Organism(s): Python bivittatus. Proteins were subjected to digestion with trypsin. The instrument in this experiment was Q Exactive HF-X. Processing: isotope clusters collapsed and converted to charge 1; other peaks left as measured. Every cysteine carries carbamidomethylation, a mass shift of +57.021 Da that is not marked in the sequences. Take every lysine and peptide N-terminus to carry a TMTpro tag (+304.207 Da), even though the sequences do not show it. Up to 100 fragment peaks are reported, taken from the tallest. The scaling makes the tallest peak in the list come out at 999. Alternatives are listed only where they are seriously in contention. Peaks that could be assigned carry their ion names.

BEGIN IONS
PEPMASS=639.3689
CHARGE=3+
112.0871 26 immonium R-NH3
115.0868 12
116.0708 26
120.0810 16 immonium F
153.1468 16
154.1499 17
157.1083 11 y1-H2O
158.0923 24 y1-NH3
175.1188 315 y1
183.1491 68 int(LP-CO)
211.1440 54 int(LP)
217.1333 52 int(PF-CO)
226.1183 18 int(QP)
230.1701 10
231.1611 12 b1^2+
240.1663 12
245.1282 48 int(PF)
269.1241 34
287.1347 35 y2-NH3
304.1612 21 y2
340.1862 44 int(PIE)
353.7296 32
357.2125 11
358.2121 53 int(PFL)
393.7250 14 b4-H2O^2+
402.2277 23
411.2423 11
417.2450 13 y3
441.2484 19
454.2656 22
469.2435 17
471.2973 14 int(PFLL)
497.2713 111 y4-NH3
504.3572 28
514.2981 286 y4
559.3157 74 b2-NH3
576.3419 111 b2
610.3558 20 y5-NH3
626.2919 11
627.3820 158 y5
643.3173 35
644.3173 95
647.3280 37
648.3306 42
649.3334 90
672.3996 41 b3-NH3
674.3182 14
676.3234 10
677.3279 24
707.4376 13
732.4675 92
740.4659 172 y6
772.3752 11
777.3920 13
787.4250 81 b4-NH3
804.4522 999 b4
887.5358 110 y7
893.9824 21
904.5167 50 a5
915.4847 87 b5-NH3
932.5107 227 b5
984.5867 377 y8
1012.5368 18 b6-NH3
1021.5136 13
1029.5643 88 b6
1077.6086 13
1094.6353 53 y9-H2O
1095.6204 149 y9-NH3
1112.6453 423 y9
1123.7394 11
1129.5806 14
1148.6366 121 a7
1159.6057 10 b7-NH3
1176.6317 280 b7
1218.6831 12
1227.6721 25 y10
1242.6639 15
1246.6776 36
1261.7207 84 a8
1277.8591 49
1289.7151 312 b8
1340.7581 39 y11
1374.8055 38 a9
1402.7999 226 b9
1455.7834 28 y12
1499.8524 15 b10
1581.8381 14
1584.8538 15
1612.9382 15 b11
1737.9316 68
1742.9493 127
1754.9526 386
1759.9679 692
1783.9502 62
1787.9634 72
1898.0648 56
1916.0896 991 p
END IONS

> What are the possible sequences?
RDLDQPFLLPIER
Reliability: 99%

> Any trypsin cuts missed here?
Yes; the enzyme missed 1, after R1.

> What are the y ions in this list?
y1, y2, y3, y4, y5, y6, y7, y8, y9, y10, y11 and y12.

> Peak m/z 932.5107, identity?
Assignment for m/z 932.5107: b5, i.e. the first 5 residues (RDLDQ), charge 1+.